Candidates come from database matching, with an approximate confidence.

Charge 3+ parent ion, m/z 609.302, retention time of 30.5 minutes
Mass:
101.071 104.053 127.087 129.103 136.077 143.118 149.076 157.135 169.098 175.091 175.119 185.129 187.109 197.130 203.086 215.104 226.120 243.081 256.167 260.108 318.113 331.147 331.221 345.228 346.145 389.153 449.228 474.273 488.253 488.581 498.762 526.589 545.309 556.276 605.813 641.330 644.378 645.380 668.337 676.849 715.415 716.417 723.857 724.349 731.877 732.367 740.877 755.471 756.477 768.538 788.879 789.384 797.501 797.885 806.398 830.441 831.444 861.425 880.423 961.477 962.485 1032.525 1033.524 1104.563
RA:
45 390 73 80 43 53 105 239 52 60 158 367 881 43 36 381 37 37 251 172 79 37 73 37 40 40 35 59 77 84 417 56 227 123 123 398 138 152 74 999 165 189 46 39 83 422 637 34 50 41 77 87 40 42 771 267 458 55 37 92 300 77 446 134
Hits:
#1 DVMQAAVDVWHNERR (prob. 0.99)
Chemical formula: C77H120N26O24S
Monoisotopic mass: 1824.8689 Da
Matched intensity: 56%
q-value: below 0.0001
Protein match: Malate synthase G (glcB, A0A4P6HMY8)
Observed mass: 1824.884 Da
Order not fixed by the main ion series: D1-V2, W10-E13
Annotation: 676.849 [y11^2], 187.109 [a2], 806.398 [y13^2], 740.877 [y12^2], 732.367 [y12-NH3^2], 498.762 [y7^2], 641.330 [y10^2], 104.053 [imm M], 215.104 [b2], 260.108 [internal MQ], 175.119 [y1], 556.276 [y8^2], 605.813 [y9^2], 731.877 [y12-H2O^2], 668.337 [y11-NH3^2], 331.221 [y2], 101.071 [imm Q], 797.885 [y13-NH3^2], 346.145 [b3], 331.147 [internal MQA], 880.423 [y6-NH3], 449.228 [y6^2]
Probable co-eluting peptide: LAAMDAVAEAVR [z=2] - 185.129 [b2], 256.167 [b3], 345.228 [y3], 474.273 [y4], 545.309 [y5], 644.378 [y6], 715.415 [y7], 830.441 [y8], 961.477 [y9], 1032.525 [y10]

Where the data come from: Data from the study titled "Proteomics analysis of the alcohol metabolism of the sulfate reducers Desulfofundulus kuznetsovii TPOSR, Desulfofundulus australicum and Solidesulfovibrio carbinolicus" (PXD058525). Recorded for this sample: material: cells; genotype: wild type; treatment: electron donor: methanol; dose: 20 mM; medium: sulfate basal medium with cobalt and vitamin B12; time: mid-exponential phase. The protease here was trypsin. Run on Orbitrap Exploris 480, fragmented with HCD.